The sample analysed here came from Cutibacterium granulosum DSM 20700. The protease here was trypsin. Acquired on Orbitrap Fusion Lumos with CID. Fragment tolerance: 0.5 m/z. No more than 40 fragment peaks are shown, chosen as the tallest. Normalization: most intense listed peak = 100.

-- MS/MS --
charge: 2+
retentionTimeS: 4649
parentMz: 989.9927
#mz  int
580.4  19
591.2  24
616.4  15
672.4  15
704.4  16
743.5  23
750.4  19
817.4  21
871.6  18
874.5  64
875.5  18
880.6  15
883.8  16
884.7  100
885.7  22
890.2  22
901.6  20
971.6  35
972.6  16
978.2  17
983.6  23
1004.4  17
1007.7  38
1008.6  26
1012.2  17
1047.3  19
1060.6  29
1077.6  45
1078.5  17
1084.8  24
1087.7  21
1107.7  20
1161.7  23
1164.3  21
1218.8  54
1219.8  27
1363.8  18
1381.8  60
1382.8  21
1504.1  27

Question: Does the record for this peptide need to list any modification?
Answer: None to report.

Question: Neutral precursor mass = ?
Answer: In daltons, 1977.971, from (m/z − 1.00728) × 2.

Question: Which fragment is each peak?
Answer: 591.2 -> y5, 704.4 -> y6 +L, 817.4 -> y7 +L, 874.5 -> y8 +G, 1060.6 -> y9 +W, 1161.7 -> y10 +T, 1218.8 -> y11 +G, 1381.8 -> y12 +Y, 883.8 -> y16 2+, 1363.8 -> y12-H2O, 580.4 -> b7-H2O, 743.5 -> b8-H2O, 901.6 -> b10-H2O, 1087.7 -> b11-H2O, 875.5 -> y8 isotope, 1219.8 -> y11 isotope, 1382.8 -> y12 isotope

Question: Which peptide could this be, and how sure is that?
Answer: {"GGVLASIYGTWGLLDDADR": "90%"}

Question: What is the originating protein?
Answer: Cobyric acid synthase (cobQ, A0A9X5R2T5), residues 168 to 186; it is shared, with other genes numbering 1.

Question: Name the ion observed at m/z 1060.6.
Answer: It is y9 at m/z 1060.6: the last 9 residues (WGLLDDADR), charge 1+.

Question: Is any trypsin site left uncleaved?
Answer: Count: 0.

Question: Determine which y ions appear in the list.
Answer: y5, y6, y7, y8, y9, y10, y11, y12 and y16.